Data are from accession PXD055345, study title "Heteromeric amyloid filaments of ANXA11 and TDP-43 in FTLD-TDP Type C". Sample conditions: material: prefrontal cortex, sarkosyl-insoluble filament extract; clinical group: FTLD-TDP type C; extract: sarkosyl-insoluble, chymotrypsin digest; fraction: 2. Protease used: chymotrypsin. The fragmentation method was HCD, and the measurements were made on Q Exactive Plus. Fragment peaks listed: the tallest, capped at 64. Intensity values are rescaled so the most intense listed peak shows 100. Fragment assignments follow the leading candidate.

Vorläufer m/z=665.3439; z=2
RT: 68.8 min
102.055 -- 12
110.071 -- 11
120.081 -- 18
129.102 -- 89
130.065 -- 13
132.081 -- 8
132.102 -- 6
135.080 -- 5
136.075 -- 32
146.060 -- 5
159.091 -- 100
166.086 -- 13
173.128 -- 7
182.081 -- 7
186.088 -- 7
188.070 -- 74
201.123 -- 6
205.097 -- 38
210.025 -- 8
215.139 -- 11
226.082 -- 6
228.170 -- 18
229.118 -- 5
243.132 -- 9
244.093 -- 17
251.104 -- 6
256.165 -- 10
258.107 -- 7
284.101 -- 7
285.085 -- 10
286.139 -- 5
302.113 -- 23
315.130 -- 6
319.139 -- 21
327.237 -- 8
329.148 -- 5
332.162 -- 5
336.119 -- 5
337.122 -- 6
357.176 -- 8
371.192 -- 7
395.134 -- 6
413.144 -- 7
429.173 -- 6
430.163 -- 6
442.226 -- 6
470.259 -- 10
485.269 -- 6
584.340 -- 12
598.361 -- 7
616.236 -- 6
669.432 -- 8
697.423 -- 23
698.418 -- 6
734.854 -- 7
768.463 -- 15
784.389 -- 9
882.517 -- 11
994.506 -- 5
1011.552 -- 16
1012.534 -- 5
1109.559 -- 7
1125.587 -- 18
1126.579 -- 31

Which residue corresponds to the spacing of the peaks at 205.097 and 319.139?
The observed gap, 114.042, agrees with the residue mass of asparagine (N), 114.043.

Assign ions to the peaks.
ion	m/z
imm. W	159.091
y1	205.097
y2-NH3	302.113
b7	697.423
y2	319.139
b2	228.170
b11	1125.587
b10	1011.552
b8	768.463
imm. E	102.055
b6	584.340
int(AIA)	256.165
int(VGEA)	357.176
a7	669.432
b3	327.237
int(GEAI)	371.192
int(GEA)	258.107
y5-NH3	616.236
int(ANE)	315.130
int(ANEN)	429.173
int(VGE)	286.139

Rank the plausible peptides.
VKVGEAIANENW (prob. 99%)

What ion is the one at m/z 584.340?
m/z: 584.340 | Ion: b6 | Description: the first 6 residues (VKVGEA), charge 1+

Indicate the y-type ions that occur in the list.
y1 and y2.

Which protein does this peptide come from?
Alpha-catulin (CTNNAL1, Q9UBT7), residues 83 to 94.

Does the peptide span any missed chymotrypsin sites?
None present.